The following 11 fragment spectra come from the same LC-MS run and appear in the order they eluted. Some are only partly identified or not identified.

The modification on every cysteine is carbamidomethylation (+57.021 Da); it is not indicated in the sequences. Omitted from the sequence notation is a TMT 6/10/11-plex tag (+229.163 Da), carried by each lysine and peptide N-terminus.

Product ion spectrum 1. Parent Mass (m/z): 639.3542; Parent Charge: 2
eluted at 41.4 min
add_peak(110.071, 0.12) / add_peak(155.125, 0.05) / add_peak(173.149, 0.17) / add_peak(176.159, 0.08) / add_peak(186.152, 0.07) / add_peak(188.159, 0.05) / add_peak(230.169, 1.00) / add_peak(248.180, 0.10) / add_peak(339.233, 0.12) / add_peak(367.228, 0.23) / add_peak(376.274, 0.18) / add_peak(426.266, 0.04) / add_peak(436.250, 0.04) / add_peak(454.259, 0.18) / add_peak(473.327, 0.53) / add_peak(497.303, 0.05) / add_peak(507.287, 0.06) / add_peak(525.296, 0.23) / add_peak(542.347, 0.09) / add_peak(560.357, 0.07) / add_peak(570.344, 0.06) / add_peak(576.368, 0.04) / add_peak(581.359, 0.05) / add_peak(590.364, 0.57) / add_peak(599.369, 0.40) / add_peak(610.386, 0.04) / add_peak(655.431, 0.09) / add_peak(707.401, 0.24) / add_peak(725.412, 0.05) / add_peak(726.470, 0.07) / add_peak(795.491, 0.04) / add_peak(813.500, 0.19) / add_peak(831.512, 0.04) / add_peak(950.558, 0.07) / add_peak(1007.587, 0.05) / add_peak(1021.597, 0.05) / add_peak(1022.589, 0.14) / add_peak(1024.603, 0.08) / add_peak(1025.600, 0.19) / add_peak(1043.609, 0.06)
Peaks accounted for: 376.27 (y1); 473.33 (y2); 367.23 (b1); 454.26 (b2); 525.30 (b3); 542.35 (y3-H3PO4); 655.43 (y4-H3PO4); 726.47 (y5-H3PO4); 813.50 (y6-H3PO4); 436.25 (b2-H2O); 507.29 (b3-H2O); 707.40 (b5-H3PO4); 339.23 (a1); 426.27 (a2); 497.30 (a3); 590.36 (precursor-H3PO4²⁺); 110.07 (Imm-H); 230.17 (cleaved tag)
Best hit: HSAIS[+79.9663]PK
Reliability: 99%
Observed mass: 1276.694 Da

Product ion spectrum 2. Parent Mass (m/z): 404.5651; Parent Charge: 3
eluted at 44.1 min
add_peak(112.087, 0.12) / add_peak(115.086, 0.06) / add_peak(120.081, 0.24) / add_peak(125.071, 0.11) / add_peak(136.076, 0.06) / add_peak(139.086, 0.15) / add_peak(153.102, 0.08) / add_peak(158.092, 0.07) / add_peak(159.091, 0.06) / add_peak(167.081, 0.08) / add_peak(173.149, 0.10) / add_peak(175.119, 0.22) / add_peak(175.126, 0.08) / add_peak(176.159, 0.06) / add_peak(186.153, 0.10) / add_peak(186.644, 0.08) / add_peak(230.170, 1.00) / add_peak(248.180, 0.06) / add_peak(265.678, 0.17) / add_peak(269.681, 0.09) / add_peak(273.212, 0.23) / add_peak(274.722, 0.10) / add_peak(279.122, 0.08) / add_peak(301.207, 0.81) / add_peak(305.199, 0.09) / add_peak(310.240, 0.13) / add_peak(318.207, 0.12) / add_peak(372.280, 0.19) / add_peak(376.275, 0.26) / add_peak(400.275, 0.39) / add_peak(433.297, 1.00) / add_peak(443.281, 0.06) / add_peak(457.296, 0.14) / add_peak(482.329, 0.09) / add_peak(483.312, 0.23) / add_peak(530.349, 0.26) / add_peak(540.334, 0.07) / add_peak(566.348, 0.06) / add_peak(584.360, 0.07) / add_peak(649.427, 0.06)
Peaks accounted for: 376.28 (y1); 433.30 (y2); 530.35 (y3); 265.68 (y3²⁺); 301.21 (b1); 400.28 (b2); 483.31 (b3-H3PO4); 584.36 (b4-H3PO4); 273.21 (a1); 372.28 (a2); 230.17 (cleaved tag)
Best hit: AVT[+79.9663]TPGK
Reliability: 50%
Lower-ranked matches: AVTT[+79.9663]PGK 50%
Observed mass: 1210.673 Da

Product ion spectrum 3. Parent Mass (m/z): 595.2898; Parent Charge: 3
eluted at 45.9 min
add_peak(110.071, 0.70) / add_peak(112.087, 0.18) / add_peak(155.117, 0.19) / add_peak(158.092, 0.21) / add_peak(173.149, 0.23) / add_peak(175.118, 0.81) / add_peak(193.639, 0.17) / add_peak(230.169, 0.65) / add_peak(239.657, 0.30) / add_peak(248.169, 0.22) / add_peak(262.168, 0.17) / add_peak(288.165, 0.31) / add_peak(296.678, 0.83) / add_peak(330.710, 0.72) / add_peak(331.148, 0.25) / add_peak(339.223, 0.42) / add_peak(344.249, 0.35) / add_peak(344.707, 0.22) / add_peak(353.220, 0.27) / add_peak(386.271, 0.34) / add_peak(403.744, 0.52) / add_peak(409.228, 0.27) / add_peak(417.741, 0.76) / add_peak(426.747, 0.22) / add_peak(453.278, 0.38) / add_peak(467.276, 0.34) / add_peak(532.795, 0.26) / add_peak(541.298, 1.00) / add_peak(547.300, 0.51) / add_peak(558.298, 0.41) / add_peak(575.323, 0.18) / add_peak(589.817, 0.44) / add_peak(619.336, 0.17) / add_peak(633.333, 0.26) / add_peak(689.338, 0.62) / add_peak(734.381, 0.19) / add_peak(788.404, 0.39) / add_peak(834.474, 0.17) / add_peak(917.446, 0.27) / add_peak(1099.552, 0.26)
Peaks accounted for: 175.12 (y1); 386.27 (b1); 193.64 (b1²⁺); 262.17 (b2²⁺); 158.09 (y1-NH3); 558.30 (y5-CH4SO); 689.34 (y6-CH4SO); 788.40 (y7-CH4SO); 917.45 (y8-CH4SO); 296.68 (b3-H3PO4²⁺); 353.22 (b4-H3PO4²⁺); 834.47 (b5-H3PO4); 417.74 (b5-H3PO4²⁺); 467.28 (b6-H3PO4²⁺); 532.80 (b7-H3PO4²⁺); 589.82 (b8-H3PO4²⁺); 633.33 (b9-H3PO4²⁺); 110.07 (Imm-H); 112.09 (Imm-R-NH3); 230.17 (cleaved tag)
Best hit: RHS[+79.9663]LEVMNSM[+15.9949]VR
Reliability: 90%
Lower-ranked matches: RHS[+79.9663]LEVM[+15.9949]NSMVR 10%
Observed mass: 1782.848 Da

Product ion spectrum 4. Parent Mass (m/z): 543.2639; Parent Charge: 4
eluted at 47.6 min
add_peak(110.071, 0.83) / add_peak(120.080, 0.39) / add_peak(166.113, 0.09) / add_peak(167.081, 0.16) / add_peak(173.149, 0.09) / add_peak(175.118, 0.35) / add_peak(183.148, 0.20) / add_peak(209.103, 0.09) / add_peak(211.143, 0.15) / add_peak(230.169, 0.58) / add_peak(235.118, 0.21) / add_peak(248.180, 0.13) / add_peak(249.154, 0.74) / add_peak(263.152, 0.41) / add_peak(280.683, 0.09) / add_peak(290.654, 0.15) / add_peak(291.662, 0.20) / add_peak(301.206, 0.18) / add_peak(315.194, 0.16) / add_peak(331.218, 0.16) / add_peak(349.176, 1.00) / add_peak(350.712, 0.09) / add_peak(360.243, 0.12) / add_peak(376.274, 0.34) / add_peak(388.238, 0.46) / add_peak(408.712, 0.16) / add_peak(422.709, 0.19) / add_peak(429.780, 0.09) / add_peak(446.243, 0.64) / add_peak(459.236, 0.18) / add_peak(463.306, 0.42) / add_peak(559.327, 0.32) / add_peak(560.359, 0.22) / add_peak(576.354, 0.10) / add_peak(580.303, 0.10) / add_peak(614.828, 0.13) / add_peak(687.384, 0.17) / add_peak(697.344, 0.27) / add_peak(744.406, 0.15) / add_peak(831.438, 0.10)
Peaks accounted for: 175.12 (y1); 331.22 (y2); 166.11 (y2²⁺); 446.24 (y3); 301.21 (b1); 388.24 (b2); 263.15 (b3²⁺); 291.66 (b4²⁺); 697.34 (b5); 349.18 (b5²⁺); 422.71 (b6²⁺); 459.24 (y8-H3PO4²⁺); 614.83 (y11-H3PO4²⁺); 360.24 (a2); 183.15 (internal PL-CO); 209.10 (internal HA); 211.14 (internal PL); 235.12 (internal PH); 110.07 (Imm-H); 120.08 (Imm-F); 230.17 (cleaved tag)
Best hit: ASHGDFPLTPHAS[+79.9663]PDRR
Reliability: 70%
Lower-ranked matches: ASHGDFPLT[+79.9663]PHASPDRR 30%
Observed mass: 2169.026 Da

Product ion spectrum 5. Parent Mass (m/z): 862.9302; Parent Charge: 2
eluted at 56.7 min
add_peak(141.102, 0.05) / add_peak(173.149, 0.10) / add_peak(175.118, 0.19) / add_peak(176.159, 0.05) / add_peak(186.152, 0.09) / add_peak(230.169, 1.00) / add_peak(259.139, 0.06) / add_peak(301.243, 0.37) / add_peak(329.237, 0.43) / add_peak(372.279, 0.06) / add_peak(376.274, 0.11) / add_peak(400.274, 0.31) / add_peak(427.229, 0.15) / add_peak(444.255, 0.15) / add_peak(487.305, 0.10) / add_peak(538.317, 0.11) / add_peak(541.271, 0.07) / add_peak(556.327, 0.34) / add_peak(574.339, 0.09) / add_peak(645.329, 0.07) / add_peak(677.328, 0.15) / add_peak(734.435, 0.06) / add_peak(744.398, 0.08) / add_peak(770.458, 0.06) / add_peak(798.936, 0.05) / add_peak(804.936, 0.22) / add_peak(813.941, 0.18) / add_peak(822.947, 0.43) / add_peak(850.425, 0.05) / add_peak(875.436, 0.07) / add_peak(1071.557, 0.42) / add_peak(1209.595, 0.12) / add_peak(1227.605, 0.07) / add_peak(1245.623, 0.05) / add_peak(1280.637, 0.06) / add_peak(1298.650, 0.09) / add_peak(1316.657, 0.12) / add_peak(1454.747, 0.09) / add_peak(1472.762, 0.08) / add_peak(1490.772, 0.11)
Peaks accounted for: 175.12 (y1); 444.26 (y4); 645.33 (y6); 744.40 (y7); 875.44 (y8); 1071.56 (y10); 329.24 (b1); 400.27 (b2); 487.31 (b3); 850.43 (b6); 259.14 (y2-NH3); 427.23 (y4-NH3); 541.27 (y5-NH3); 1227.61 (y12-H3PO4); 1298.65 (y13-H3PO4); 556.33 (b4-H3PO4); 301.24 (a1); 372.28 (a2); 813.94 (precursor-H3PO4²⁺); 230.17 (cleaved tag)
Best hit: VASS[+79.9663]PVMVSNPATR
Reliability: 99%
Observed mass: 1723.846 Da

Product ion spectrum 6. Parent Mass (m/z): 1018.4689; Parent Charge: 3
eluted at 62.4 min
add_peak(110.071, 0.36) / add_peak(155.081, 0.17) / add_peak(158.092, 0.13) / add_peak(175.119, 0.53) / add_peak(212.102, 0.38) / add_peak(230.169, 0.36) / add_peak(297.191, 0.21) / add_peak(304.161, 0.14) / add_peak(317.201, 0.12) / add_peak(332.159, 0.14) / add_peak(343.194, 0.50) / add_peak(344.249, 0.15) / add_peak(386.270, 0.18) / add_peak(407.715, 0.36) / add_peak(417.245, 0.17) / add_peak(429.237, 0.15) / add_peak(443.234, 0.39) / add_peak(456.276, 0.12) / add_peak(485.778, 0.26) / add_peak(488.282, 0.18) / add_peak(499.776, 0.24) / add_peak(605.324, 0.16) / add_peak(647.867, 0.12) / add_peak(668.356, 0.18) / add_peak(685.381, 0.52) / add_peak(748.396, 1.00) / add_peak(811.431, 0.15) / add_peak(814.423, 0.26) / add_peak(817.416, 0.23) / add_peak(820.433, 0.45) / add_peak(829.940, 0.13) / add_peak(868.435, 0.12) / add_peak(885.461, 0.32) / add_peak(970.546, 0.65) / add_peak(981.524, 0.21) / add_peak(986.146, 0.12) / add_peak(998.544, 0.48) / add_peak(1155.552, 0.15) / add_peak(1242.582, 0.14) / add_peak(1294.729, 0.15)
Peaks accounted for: 175.12 (y1); 304.16 (y2); 417.25 (y3); 488.28 (y4); 748.40 (y6); 386.27 (b1); 685.38 (b4); 343.19 (b4²⁺); 814.42 (b5); 407.72 (b5²⁺); 885.46 (b6); 443.23 (b6²⁺); 998.54 (b7); 499.78 (b7²⁺); 605.32 (b10²⁺); 158.09 (y1-NH3); 817.42 (y7-H3PO4); 1155.55 (y11-H3PO4); 1242.58 (y12-H3PO4); 456.28 (b2-NH3); 668.36 (b4-NH3); 868.44 (b6-NH3); 981.52 (b7-NH3); 970.55 (a7); 155.08 (internal PG); 212.10 (internal PGG); 332.16 (internal PYA); 110.07 (Imm-H); 230.17 (cleaved tag)
Best hit: RSPDEALPGGLSGCSSGSGHS[+79.9663]PYALER
Reliability: 98%
Observed mass: 3052.385 Da

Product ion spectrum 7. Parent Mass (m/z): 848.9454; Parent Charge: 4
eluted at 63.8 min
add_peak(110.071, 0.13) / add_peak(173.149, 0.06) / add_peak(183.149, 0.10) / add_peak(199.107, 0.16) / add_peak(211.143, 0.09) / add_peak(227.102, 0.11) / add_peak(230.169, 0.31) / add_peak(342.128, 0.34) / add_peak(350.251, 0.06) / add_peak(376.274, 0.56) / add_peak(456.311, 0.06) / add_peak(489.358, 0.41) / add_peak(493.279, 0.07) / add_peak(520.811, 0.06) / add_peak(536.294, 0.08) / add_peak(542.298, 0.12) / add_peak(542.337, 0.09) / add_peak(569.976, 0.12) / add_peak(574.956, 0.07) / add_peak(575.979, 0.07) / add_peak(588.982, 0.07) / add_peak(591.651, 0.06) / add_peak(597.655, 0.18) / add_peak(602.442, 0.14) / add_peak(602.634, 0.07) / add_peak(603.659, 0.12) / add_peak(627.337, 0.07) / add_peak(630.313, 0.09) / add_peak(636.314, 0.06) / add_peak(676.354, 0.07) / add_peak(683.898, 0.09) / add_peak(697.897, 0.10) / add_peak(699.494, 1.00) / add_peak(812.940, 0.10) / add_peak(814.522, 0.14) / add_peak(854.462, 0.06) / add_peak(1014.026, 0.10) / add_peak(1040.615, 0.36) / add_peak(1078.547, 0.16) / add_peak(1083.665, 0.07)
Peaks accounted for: 376.27 (y1); 489.36 (y2); 602.44 (y3); 699.49 (y4); 350.25 (y4²⁺); 814.52 (y5); 1040.62 (y7); 520.81 (y7²⁺); 574.96 (b11³⁺); 456.31 (b4-H3PO4²⁺); 1083.67 (b6-H3PO4); 542.34 (b6-H3PO4²⁺); 697.90 (b9-H3PO4²⁺); 812.94 (b11-H3PO4²⁺); 1014.03 (b15-H3PO4²⁺); 1078.55 (b16-H3PO4²⁺); 183.15 (internal PL-CO); 199.11 (internal PE-CO); 211.14 (internal PL); 227.10 (internal PE); 342.13 (internal PED); 110.07 (Imm-H); 230.17 (cleaved tag)
Best hit: RKVS[+79.9663]GDSSHTETTAEEVPEDPLLK
Reliability: 99%
Observed mass: 3391.752 Da

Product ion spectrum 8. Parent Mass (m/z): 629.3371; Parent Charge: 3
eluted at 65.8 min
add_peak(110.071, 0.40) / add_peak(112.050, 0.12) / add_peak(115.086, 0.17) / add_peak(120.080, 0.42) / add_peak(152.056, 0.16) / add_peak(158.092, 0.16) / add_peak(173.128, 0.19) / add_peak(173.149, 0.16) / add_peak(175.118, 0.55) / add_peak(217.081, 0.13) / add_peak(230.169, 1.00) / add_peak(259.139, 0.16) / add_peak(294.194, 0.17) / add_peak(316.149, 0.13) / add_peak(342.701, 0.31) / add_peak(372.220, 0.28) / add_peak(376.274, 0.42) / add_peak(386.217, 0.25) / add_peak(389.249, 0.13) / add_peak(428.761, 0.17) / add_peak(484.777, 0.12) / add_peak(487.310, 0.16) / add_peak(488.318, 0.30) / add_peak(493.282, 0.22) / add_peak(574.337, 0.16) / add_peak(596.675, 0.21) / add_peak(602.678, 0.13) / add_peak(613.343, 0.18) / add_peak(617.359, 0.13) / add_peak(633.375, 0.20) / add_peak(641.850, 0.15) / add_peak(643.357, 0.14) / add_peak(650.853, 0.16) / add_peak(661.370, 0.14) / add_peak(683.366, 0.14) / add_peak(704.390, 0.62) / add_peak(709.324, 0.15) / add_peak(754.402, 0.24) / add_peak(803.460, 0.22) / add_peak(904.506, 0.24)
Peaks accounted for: 175.12 (y1); 389.25 (y3); 488.32 (y4); 617.36 (y5); 704.39 (y6); 803.46 (y7); 904.51 (y8); 158.09 (y1-NH3); 259.14 (y2-NH3); 372.22 (y3-NH3); 342.70 (b4-H3PO4²⁺); 386.22 (b5-H3PO4²⁺); 493.28 (b7-H3PO4²⁺); 650.85 (b10-H3PO4²⁺); 596.68 (precursor-H3PO4³⁺); 217.08 (internal SE); 316.15 (internal VSE); 230.17 (cleaved tag)
Best hit: RTQS[+79.9663]SLTVSEVLTR
Reliability: 85%
Lower-ranked matches: RTQSS[+79.9663]LTVSEVLTR 5%; RT[+79.9663]QSSLTVSEVLTR 5%
Observed mass: 1884.989 Da

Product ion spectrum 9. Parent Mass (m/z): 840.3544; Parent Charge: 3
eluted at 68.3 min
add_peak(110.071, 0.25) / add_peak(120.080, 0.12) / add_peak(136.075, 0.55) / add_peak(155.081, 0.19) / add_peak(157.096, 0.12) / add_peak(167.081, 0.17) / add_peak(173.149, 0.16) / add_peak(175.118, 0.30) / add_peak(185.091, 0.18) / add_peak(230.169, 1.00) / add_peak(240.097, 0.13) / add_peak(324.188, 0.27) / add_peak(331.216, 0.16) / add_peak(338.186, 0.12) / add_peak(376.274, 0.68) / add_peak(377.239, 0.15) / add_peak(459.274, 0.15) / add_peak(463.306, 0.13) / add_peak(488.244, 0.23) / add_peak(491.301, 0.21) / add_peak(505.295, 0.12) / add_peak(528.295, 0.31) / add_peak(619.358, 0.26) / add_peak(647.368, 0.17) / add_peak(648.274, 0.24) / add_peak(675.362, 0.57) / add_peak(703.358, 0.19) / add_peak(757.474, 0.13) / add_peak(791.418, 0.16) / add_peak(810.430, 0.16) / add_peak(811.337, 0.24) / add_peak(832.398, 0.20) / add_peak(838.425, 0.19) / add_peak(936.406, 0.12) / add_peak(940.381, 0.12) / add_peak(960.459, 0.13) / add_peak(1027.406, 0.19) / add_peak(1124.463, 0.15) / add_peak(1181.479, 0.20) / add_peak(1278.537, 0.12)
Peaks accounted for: 175.12 (y1); 488.24 (y4); 648.27 (y5); 811.34 (y6); 940.38 (y7); 1027.41 (y8); 1124.46 (y9); 1181.48 (y10); 1278.54 (y11); 331.22 (b1); 459.27 (b2); 936.41 (b5); 528.30 (b3-H3PO4); 675.36 (b4-H3PO4); 838.43 (b5-H3PO4); 155.08 (internal PG); 157.10 (internal SP-CO); 167.08 (internal SP-H2O); 185.09 (internal SP); 120.08 (Imm-F); 136.08 (Imm-Y); 230.17 (cleaved tag)
Best hit: TQS[+79.9663]FYMSSPGPSEYCPSER
Reliability: 99%
Observed mass: 2518.041 Da

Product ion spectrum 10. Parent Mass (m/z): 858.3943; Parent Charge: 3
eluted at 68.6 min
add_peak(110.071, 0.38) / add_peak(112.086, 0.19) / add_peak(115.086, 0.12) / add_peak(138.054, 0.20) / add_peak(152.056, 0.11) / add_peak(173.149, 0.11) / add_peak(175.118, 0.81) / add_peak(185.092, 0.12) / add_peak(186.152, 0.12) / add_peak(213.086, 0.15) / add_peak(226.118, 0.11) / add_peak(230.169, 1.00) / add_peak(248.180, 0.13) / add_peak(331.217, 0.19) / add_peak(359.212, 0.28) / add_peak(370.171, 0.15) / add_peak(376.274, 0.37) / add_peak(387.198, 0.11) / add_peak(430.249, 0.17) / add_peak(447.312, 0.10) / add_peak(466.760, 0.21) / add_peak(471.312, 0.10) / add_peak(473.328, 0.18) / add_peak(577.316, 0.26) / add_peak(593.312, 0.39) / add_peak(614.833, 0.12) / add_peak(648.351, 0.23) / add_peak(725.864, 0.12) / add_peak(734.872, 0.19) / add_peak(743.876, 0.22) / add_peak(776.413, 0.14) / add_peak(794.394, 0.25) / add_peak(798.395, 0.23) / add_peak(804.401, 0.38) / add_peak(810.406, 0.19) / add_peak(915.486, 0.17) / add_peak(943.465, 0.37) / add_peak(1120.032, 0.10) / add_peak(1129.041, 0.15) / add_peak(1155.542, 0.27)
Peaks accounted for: 175.12 (y1); 387.20 (y3); 359.21 (b1); 430.25 (b2); 577.32 (b3); 648.35 (b4); 776.41 (b5); 466.76 (b6²⁺); 370.17 (y3-NH3); 943.47 (y8-CH4SO); 1155.54 (y10-CH4SO); 915.49 (b6-NH3); 593.31 (b9-H3PO4²⁺); 734.87 (b12-H3PO4²⁺); 331.22 (a1); 112.09 (Imm-R-NH3); 230.17 (cleaved tag)
Best hit: EAFAQRPSS[+79.9663]APDLM[+15.9949]CLSPDR
Reliability: 55%
Lower-ranked matches: EAFAQRPS[+79.9663]SAPDLM[+15.9949]CLSPDR 20%; EAFAQRPSSAPDLM[+15.9949]CLS[+79.9663]PDR 20%
Observed mass: 2572.161 Da

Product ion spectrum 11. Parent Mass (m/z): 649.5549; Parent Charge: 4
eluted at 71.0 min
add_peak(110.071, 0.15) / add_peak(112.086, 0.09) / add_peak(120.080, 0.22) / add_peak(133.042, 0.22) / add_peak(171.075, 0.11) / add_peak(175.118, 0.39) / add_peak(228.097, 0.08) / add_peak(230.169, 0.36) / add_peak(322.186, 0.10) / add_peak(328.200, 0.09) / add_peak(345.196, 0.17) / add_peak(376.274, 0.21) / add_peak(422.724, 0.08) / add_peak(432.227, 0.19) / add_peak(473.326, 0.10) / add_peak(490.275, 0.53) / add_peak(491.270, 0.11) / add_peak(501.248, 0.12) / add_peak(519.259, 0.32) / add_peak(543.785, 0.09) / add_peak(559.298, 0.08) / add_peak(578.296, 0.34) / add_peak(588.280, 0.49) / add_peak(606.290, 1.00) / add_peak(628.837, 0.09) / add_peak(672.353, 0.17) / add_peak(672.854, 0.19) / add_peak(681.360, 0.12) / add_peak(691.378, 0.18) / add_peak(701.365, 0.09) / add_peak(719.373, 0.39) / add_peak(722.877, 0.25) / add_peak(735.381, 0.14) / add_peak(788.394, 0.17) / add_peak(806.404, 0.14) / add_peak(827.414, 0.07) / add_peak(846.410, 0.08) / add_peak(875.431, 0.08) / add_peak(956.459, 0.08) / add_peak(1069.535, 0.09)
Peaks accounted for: 175.12 (y1); 322.19 (y2); 490.28 (y4); 345.20 (b1); 432.23 (b2); 519.26 (b3); 606.29 (b4); 719.37 (b5); 806.40 (b6); 559.30 (y5-H3PO4); 422.72 (y7-H3PO4²⁺); 543.79 (y9-H3PO4²⁺); 628.84 (y11-H3PO4²⁺); 672.35 (y12-H3PO4²⁺); 722.88 (y13-H3PO4²⁺); 846.41 (y15-H3PO4²⁺); 501.25 (b3-H2O); 588.28 (b4-H2O); 701.37 (b5-H2O); 788.39 (b6-H2O); 875.43 (b7-H2O); 578.30 (a4); 691.38 (a5); 112.09 (Imm-R-NH3); 120.08 (Imm-F); 133.04 (Imm-C(cam)); 230.17 (cleaved tag); 672.85 (y12-H3PO4²⁺+i)
Best hit: DSSSLSSCTSGILEERS[+79.9663]PAFR
Reliability: 99%
Observed mass: 2594.190 Da

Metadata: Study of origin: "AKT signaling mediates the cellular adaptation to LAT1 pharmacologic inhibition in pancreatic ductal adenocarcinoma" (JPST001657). The sample was sourced from Homo sapiens. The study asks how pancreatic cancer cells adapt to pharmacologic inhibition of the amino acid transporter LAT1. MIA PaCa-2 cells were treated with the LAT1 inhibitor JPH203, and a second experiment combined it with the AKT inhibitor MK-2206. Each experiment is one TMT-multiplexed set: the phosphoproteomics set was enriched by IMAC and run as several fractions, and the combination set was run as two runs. The peptides come from proteins digested with trypsin. Instrument for these spectra: Q Exactive.